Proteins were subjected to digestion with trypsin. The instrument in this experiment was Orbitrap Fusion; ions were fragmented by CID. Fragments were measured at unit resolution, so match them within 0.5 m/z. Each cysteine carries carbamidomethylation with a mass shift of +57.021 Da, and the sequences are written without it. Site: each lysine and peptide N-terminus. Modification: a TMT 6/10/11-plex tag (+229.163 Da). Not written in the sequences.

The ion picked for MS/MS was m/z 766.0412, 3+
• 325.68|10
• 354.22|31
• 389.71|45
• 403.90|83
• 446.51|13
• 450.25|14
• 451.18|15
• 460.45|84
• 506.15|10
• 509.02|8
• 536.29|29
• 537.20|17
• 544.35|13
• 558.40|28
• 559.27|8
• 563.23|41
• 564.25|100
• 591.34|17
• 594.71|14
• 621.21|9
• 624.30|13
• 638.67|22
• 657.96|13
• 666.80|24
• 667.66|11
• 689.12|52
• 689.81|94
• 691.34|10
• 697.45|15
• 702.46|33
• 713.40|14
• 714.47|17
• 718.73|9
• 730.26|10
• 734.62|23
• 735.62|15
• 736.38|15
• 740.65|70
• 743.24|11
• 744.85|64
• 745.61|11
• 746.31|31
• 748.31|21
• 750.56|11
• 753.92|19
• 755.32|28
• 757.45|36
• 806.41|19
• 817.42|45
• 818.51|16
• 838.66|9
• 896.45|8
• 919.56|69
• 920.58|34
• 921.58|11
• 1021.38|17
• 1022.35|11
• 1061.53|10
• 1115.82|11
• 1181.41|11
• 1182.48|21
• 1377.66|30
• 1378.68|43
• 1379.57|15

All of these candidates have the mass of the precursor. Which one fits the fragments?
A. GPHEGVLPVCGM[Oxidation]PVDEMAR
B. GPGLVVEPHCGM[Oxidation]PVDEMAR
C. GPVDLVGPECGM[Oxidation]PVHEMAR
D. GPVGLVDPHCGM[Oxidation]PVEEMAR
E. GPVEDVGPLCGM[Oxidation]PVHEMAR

Selected: A, GPHEGVLPVCGM[Oxidation]PVDEMAR.

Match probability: 99%
Ion assignments:
460.45,b7++
403.90,b6++
740.65,b12++
919.56,b7
689.12,y12++
817.42,y7
920.58,b7 isotope
354.22,b5++
746.31,y13++
1377.66,y12
558.40,b9++
666.80,b11++
638.67,b10++ or y17+++
806.41,b6
1021.38,y9
591.34,y10++
818.51,y7 isotope
657.96,b11-H2O++
1022.35,y9 isotope
1115.82,b9
1181.41,y10
325.68,b4++
506.15,y4
1061.53,b18++
621.21,y5
838.66,b14++
509.02,b8++